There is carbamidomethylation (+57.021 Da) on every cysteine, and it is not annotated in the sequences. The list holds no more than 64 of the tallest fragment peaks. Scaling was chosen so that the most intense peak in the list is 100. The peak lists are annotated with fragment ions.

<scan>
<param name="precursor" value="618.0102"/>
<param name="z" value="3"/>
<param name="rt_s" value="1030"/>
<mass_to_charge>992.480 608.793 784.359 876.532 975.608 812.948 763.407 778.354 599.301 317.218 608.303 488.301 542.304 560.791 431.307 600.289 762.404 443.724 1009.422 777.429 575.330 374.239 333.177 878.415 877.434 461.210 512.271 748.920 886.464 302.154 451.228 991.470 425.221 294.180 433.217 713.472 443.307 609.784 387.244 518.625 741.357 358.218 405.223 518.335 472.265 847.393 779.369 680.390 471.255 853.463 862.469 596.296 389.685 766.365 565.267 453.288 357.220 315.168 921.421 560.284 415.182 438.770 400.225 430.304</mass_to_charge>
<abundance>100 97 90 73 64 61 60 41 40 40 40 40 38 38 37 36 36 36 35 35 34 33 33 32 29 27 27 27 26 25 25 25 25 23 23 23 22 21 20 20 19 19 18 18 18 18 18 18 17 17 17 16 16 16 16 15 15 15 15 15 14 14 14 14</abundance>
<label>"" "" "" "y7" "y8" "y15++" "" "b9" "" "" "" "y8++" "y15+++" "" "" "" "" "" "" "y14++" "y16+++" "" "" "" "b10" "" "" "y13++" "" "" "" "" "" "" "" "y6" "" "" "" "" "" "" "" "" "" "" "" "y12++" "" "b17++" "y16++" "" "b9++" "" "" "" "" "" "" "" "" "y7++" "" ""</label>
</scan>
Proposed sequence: GAVAGHNNGVVYIRPSIK
Confidence in the match: almost certain
Modified residues: none | Formula: C82H134N26O23 | Calculated monoisotopic mass: 1851.0115 Da | Precursor error: -1.5 ppm | Intensity explained: 28% | Bond coverage: 10 of 17 | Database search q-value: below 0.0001 | Protein match: Large ribosomal subunit protein uL3 (rplC, Q1D706) | Protein positions: 194-211 | Organism: Myxococcus xanthus | Observed mass: 1851.009 Da

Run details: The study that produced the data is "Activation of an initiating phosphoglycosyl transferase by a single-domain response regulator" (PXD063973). Source organism: Myxococcus xanthus DK 1622. Conditions of this sample: strain: DK1622 background; material: cells. The proteins underwent trypsin digestion. Setup: Orbitrap Exploris 480, HCD.